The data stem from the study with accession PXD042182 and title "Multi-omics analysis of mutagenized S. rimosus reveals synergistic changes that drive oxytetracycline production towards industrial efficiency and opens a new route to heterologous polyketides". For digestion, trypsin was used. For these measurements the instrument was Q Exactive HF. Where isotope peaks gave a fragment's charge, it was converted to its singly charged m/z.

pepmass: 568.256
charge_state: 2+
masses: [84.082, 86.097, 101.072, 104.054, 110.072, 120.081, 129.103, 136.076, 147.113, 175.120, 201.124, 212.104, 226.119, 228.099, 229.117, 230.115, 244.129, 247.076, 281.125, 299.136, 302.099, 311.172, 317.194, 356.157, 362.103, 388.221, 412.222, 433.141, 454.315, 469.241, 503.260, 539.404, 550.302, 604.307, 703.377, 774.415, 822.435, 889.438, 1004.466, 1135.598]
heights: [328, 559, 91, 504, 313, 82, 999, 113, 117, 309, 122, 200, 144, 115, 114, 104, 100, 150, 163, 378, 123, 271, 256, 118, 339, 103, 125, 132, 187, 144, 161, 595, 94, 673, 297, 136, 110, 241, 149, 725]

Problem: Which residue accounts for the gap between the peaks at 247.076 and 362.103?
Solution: They sit 115.027 apart, and that matches aspartate (D) (residue mass 115.027).

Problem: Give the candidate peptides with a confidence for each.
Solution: MDDAVTADAAR
ID confidence: very strong

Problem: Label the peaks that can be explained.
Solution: y1 = 175.120 | y3 = 317.194 | y5 = 503.260 | y6 = 604.307 | y7 = 703.377 | y8 = 774.415 | y9 = 889.438 | y10 = 1004.466 | b2 = 247.076 | b3 = 362.103 | b4 = 433.141 | int(DDA) = 302.099 | imm. M = 104.054